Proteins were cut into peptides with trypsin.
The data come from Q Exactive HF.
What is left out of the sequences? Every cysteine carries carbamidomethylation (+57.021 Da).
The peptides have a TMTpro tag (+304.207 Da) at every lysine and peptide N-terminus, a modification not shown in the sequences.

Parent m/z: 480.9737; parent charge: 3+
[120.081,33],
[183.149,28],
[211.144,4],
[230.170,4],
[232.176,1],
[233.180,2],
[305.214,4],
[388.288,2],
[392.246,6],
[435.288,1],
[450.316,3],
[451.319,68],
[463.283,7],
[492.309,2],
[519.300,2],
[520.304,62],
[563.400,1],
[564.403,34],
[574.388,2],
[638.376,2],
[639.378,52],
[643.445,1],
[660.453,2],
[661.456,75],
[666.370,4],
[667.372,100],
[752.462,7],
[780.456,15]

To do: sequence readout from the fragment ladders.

The neutral mass of the precursor (m/z 480.9737, 3+) is 1439.899 Da.

Series: y; read from: C-terminus; start: water plus a proton (19.018):
y1 451.319: +432.301 = K(+304.21)
y2 564.403: +113.084 = L/I
y3 661.456: +97.053 = P
Step from the final y ion to the whole peptide (MH+): 779.45 = a stretch of undetermined residues

Reading from the N-terminal end, the b series starts at a proton (1.007):
b1 392.246: +391.239 = S with the terminal +304.21
b2 463.283: +71.037 = A
b3 520.304: +57.021 = G
b4 667.372: +147.068 = F
b5 780.456: +113.084 = L/I
The whole peptide (MH+ - H2O) lies 642.44 above the last b ion, matching a stretch of undetermined residues

SAGFIPIK, calculated mass 1439.900 Da, is the peptide that was matched. These steps cannot tell L from I.

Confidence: firm
Ion assignments:
120.081,F immonium
183.149,IP-CO internal
211.144,IP internal
305.214,intact tag
392.246,b1
435.288,a2
451.319,y1
463.283,b2
492.309,a3
520.304,b3
564.403,y2
639.378,a4
643.445,y3-H2O
661.456,y3
667.372,b4
752.462,a5
780.456,b5